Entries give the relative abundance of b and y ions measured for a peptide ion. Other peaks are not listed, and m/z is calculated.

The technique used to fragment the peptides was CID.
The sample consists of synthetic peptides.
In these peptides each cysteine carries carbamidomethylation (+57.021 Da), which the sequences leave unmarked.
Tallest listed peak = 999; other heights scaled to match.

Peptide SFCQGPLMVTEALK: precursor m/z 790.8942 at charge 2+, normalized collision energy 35
	{260.197, 10} y2
	{331.234, 30} y3
	{395.138, 80} b3
	{396.220, 20} y7++
	{460.277, 40} y4
	{523.197, 60} b4
	{529.799, 10} y10++
	{561.324, 200} y5
	{580.218, 130} b5
	{593.829, 10} y11++
	{660.393, 220} y6
	{673.844, 999} y12++
	{677.271, 10} b6
	{747.378, 140} y13++
	{904.517, 40} y8
	{921.396, 80} b8
	{1001.570, 410} y9
	{1020.464, 110} b9
	{1058.591, 629} y10
	{1121.512, 30} b10
	{1186.650, 240} y11
	{1250.554, 30} b11
	{1321.592, 30} b12
	{1346.681, 20} y12
	{1434.676, 70} b13

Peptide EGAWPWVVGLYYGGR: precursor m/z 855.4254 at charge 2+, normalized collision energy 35
	{258.108, 20} b3
	{289.162, 20} y3
	{444.188, 110} b4
	{452.225, 70} y4
	{541.241, 20} b5
	{615.289, 170} y5
	{633.835, 280} y11++
	{727.320, 320} b6
	{728.373, 80} y6
	{762.393, 10} y13++
	{785.394, 430} y7
	{790.904, 10} y14++
	{826.388, 160} b7
	{884.462, 350} y8
	{925.457, 180} b8
	{982.478, 20} b9
	{983.531, 140} y9
	{1095.562, 80} b10
	{1169.610, 60} y10
	{1258.625, 50} b11
	{1266.663, 999} y11
	{1421.689, 30} b12
	{1452.742, 10} y12

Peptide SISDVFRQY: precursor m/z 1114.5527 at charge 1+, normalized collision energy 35
	{403.182, 70} b4
	{466.241, 30} y3
	{502.251, 20} b5
	{613.309, 50} y4
	{649.319, 10} b6
	{712.378, 999} y5
	{805.420, 310} b7
	{827.405, 50} y6
	{914.437, 30} y7
	{933.479, 180} b8

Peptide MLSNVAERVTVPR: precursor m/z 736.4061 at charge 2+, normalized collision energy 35
	{245.132, 20} b2
	{272.172, 110} y2
	{332.164, 30} b3
	{364.232, 150} y6++
	{371.240, 40} y3
	{451.232, 60} b8++
	{472.288, 60} y4
	{513.806, 30} y9++
	{545.275, 50} b5
	{551.290, 20} b10++
	{570.828, 30} y10++
	{571.356, 130} y5
	{614.344, 80} y11++
	{616.312, 20} b6
	{649.350, 30} b12++
	{670.886, 40} y12++
	{727.457, 999} y6
	{745.355, 30} b7
	{901.456, 70} b8
	{927.537, 30} y8
	{1000.524, 30} b9
	{1101.572, 60} b10
	{1200.641, 260} b11
	{1297.693, 80} b12

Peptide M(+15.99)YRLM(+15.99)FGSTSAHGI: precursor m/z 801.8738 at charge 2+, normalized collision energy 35
	{326.182, 350} y3
	{397.219, 50} y4
	{466.212, 50} b7++
	{467.207, 50} b3
	{484.251, 100} y5
	{509.728, 25} b8++
	{568.774, 100} y11++
	{580.291, 50} b4
	{585.299, 150} y6
	{603.768, 50} b10++
	{639.286, 25} b11++
	{646.824, 50} y12++
	{672.331, 150} y7
	{707.816, 899} b12++
	{727.327, 275} b5
	{728.356, 100} y13++
	{729.353, 200} y8
	{736.326, 999} b13++
	{874.395, 75} b6
	{876.421, 125} y9
	{931.416, 75} b7
	{1018.448, 100} b8
	{1023.456, 25} y10
	{1119.496, 150} b9
	{1136.541, 50} y11
	{1206.528, 150} b10
	{1277.565, 974} b11

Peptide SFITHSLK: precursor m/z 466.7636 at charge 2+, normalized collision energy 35
	{147.113, 20} y1
	{235.108, 360} b2
	{260.197, 20} y2
	{293.653, 60} b5++
	{337.169, 40} b6++
	{347.229, 170} y3
	{348.192, 420} b3
	{349.713, 380} y6++
	{393.711, 100} b7++
	{423.248, 130} y7++
	{449.239, 360} b4
	{484.288, 170} y4
	{585.336, 619} y5
	{586.298, 220} b5
	{673.330, 40} b6
	{698.420, 999} y6
	{786.414, 130} b7

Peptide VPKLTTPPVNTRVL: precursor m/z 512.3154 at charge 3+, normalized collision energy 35
	{301.685, 20} y5++
	{351.219, 30} y6++
	{369.231, 60} b7++
	{387.271, 20} y3
	{399.745, 30} y7++
	{417.758, 80} b8++
	{438.307, 10} b4
	{448.272, 999} y8++
	{467.292, 200} b9++
	{488.319, 60} y4
	{498.795, 40} y9++
	{524.313, 30} b10++
	{539.355, 10} b5
	{574.837, 10} b11++
	{602.362, 250} y5
	{605.861, 20} y11++
	{640.403, 310} b6
	{652.888, 60} b12++
	{669.909, 70} y12++
	{701.430, 60} y6
	{702.422, 60} b13++
	{718.435, 120} y13++
	{737.456, 20} b7
	{798.483, 120} y7
	{895.536, 10} y8

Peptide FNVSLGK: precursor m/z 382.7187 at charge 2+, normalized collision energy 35
	{147.113, 20} y1
	{204.134, 170} y2
	{262.119, 749} b2
	{317.218, 200} y3
	{361.187, 170} b3
	{404.250, 629} y4
	{448.219, 20} b4
	{503.319, 999} y5
	{561.303, 20} b5
	{617.362, 250} y6
	{618.325, 120} b6

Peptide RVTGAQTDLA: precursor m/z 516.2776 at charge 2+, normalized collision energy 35
	{203.139, 40} y2
	{256.177, 20} b2
	{357.224, 30} b3
	{414.246, 10} b4
	{415.212, 260} b8++
	{419.214, 30} y4
	{471.754, 999} b9++
	{485.283, 50} b5
	{547.272, 20} y5
	{613.342, 70} b6
	{714.389, 30} b7
	{776.378, 20} y8
	{829.416, 290} b8

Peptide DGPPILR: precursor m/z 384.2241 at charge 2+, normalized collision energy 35
	{173.056, 30} b2
	{175.119, 130} y1
	{270.108, 30} b3
	{288.203, 90} y2
	{298.200, 999} y5++
	{326.711, 30} y6++
	{367.161, 50} b4
	{401.287, 70} y3
	{480.245, 30} b5
	{498.340, 380} y4
	{593.329, 40} b6
	{595.393, 70} y5

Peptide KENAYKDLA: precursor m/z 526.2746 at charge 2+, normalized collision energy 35
	{203.139, 110} y2
	{222.116, 50} b4++
	{258.145, 50} b2
	{318.166, 30} y3
	{367.695, 20} b6++
	{372.188, 30} b3
	{425.209, 260} b7++
	{443.225, 100} b4
	{446.261, 160} y4
	{481.751, 999} b8++
	{606.288, 320} b5
	{609.324, 160} y5
	{680.361, 90} y6
	{734.383, 340} b6
	{794.404, 270} y7
	{849.410, 190} b7
	{923.447, 360} y8